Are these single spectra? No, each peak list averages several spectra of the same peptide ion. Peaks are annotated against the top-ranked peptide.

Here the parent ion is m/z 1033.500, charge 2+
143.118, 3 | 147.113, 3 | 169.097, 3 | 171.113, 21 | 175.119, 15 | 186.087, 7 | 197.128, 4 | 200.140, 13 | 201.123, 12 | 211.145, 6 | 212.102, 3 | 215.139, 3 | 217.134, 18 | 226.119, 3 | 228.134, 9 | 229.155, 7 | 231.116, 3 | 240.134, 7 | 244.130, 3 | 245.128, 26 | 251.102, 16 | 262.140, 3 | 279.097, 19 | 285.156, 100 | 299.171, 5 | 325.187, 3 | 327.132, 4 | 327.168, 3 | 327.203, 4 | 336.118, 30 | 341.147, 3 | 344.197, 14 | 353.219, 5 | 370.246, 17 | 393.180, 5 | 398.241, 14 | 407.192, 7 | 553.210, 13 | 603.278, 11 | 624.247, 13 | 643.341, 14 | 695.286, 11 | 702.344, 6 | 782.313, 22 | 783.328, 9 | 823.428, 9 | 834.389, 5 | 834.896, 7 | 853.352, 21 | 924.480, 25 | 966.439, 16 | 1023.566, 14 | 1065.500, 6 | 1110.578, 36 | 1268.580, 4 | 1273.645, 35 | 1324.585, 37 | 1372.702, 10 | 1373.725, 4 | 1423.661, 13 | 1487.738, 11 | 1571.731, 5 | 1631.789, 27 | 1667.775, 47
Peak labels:
y1	147.11
y2	262.14
y3	393.18
y4	553.21
y5	624.25
y6	695.29
y7	782.31
y8	853.35
y9	966.44
y10	1065.50
y13	1324.59
y14	1423.66
y16	1667.78
y16²⁺	834.39
b2	171.11
b6	643.34
y2-H2O	244.13
a2	143.12
internal PFV	344.20
internal PFVGSD	603.28
y7 iso1	783.33
y16²⁺ iso1	834.90
Leading candidate: VAN[Deamidated]LPFVGSDVLASAAC[Carbamidomethyl]MDK 99%
Chemical formula: C89H144N22O30S2; Calculated monoisotopic mass: 2064.9860 Da; Intensity explained: 35%; Bond coverage: 14 of 19; Protein match: D-alanine--D-alanine ligase A (ddlA, P0A6J8); Location: 122-141; Species: Escherichia coli; Order not shown by the fragments: V1-A2, N3-L4, P5-F6, G8-D10

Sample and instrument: Organism(s): Escherichia coli. Precursor fragmentation: HCD.